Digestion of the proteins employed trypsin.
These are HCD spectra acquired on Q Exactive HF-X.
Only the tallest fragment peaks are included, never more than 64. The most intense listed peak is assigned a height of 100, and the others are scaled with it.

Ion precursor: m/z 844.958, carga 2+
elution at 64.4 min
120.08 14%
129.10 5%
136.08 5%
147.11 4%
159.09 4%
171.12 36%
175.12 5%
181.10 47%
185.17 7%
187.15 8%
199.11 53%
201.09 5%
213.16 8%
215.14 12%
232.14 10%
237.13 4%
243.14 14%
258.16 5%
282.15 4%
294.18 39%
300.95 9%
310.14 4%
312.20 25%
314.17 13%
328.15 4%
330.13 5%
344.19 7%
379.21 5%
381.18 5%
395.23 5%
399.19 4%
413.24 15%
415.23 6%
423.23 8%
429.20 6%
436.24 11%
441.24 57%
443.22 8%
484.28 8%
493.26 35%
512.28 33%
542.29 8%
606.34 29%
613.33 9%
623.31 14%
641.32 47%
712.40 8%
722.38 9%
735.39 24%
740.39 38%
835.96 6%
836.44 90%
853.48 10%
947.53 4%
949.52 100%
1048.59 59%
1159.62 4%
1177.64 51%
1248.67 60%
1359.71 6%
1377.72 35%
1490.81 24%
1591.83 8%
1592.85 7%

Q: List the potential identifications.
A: PTLEAEVITELGGFGR - very strong

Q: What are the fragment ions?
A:
m/z 949.52: y9
m/z 836.44: y8
m/z 1248.67: y12
m/z 1048.59: y10
m/z 441.24: b4
m/z 199.11: b2
m/z 1177.64: y11
m/z 641.32: b6
m/z 181.10: b2-H2O
m/z 294.18: b3-H2O
m/z 740.39: b7
m/z 171.12: a2
m/z 1377.72: y13
m/z 493.26: y5
m/z 512.28: b5
m/z 606.34: y6
m/z 312.20: b3
m/z 1490.81: y14
m/z 735.39: y7
m/z 413.24: a4
m/z 243.14: LE internal
m/z 120.08: immonium F
m/z 623.31: b6-H2O
m/z 314.17: LEA internal
m/z 215.14: TL internal
m/z 436.24: y4
m/z 853.48: b8
m/z 232.14: y2
m/z 722.38: b7-H2O
m/z 613.33: a6
m/z 187.15: TL-CO internal
m/z 484.28: a5
m/z 213.16: VI internal
m/z 712.40: a7
m/z 423.23: b4-H2O
m/z 344.19: TLE internal
m/z 185.17: VI-CO internal
m/z 429.20: EAEV internal
m/z 1359.71: y13-H2O
m/z 835.96: p-H2O(2+)
m/z 175.12: y1
m/z 330.13: EAE internal
m/z 201.09: EA internal
m/z 379.21: y3
m/z 1159.62: y11-H2O